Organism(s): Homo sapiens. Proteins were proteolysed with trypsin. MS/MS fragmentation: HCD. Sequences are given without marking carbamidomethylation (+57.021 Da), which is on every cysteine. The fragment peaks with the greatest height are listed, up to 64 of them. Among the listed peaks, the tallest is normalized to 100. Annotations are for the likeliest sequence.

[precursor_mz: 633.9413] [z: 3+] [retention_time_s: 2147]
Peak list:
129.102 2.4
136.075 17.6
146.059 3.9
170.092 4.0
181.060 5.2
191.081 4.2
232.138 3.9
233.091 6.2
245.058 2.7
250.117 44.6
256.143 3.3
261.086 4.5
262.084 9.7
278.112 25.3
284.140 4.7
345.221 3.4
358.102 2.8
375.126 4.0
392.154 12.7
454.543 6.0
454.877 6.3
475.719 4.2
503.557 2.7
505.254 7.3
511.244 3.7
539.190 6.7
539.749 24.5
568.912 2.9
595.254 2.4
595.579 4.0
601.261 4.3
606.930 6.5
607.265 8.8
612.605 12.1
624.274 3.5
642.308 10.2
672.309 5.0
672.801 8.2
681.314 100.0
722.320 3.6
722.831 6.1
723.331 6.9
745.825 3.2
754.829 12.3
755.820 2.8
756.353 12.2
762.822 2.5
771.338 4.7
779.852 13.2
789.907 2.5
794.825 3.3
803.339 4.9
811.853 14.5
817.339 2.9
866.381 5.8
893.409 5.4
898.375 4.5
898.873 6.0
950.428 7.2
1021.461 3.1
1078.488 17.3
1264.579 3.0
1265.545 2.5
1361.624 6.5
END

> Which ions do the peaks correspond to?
{"232.14": "y2", "345.22": "y3", "505.25": "y4", "642.31": "y5", "756.35": "y6", "893.41": "y7", "950.43": "y8", "475.72": "y8²⁺", "1021.46": "y9", "511.24": "y9²⁺", "1078.49": "y10", "539.75": "y10²⁺", "1264.58": "y11", "1361.62": "y12", "681.31": "y12²⁺", "754.83": "y13²⁺", "503.56": "y13³⁺", "811.85": "y14²⁺", "278.11": "b2", "392.15": "b3", "539.19": "b4", "624.27": "y11-NH3²⁺", "672.80": "y12-NH3²⁺", "722.83": "y13-CH4SO²⁺", "779.85": "y14-CH4SO²⁺", "803.34": "y14-NH3²⁺", "261.09": "b2-NH3", "375.13": "b3-NH3", "250.12": "a2", "612.61": "parent-CH4SO³⁺", "256.14": "internal-PW-CO", "262.08": "internal-NM(ox)", "284.14": "internal-PW", "136.08": "imm. Y", "723.33": "y13-CH4SO²⁺ isotope"}

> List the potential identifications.
NYNM(ox)PWGAGHNHCLGR [near certain]